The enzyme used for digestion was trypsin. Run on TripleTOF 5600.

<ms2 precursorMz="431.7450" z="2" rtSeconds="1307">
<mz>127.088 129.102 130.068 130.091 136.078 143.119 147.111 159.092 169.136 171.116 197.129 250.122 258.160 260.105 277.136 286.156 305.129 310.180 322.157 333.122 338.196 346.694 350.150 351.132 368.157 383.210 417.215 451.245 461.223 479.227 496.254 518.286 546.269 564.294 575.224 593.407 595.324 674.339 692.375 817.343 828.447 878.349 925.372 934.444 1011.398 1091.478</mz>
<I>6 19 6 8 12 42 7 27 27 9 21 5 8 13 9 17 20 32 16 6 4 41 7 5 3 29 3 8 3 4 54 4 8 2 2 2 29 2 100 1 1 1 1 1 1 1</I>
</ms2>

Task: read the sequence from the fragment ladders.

With m/z 431.7450 and charge 2+, the precursor has a neutral mass of 861.475 Da.

y series, C-terminal end first, starting from the mass of water plus a proton (19.018):
y1 147.111: +128.093 = K
y2 310.180: +163.069 = Y
y3 496.254: +186.074 = W
y4 595.324: +99.070 = V
y5 692.375: +97.051 = P
Subtract the last y ion from the whole peptide (MH+): 170.11 = possibly A + V, or G + L/I (order not shown)

From these steps alone: [170.11]PVWYK.

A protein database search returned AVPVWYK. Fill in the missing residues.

The gap of 170.11 is AV, calculated 170.106.
Its calculated mass is 861.475 Da, and the precursor gives 861.475.

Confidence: 0.99
Ion assignments:
y1-H2O 129.102
Y immonium 136.078
a2 143.119
y1 147.111
W immonium 159.092
int VP 197.129
int VW-CO 258.160
int VW 286.156
y2 310.180
int WY-CO 322.157
y5²⁺ 346.694
int WY 350.150
int PVW 383.210
y3-NH3 479.227
y3 496.254
int PVWY 546.269
y4 595.324
y5 692.375